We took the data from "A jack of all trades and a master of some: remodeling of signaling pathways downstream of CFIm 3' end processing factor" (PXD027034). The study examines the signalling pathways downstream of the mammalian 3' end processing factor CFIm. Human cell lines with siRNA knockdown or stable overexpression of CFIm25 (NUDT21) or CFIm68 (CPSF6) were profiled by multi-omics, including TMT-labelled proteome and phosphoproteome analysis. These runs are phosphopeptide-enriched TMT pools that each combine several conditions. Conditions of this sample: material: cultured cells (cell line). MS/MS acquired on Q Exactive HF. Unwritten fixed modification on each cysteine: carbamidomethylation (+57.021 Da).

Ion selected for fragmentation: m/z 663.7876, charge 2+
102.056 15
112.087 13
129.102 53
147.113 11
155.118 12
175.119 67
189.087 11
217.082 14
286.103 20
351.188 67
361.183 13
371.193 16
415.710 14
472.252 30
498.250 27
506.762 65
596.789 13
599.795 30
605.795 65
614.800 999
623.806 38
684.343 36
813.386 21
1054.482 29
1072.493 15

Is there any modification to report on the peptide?
Yes, namely phosphorylation on S3.

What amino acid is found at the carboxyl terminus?
R, arginine.

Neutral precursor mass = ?
First m/z − 1.00728, then × 2: 1325.561 Da.

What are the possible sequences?
#1 SES[Phospho]LESPRGER: very high

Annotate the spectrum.
614.800 -> p-H3PO4 2+, 175.119 -> y1, 351.188 -> y6 2+, 506.762 -> y9-H3PO4 2+, 684.343 -> y6-NH3, 472.252 -> y8 2+, 1054.482 -> b10-H3PO4, 813.386 -> y7-NH3, 286.103 -> b3-H3PO4, 102.056 -> immonium E, 415.710 -> y7 2+, 217.082 -> b2, 112.087 -> immonium R-NH3, 361.183 -> y3, 189.087 -> a2

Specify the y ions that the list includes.
y1, y3, y6, y7 and y8.

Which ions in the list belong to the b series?
b2.

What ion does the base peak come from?
For m/z 614.800, the assignment is p-H3PO4 2+: the whole peptide after loss of phosphoric acid.

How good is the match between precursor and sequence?
Theoretical m/z 663.7879; mass error -0.5 ppm.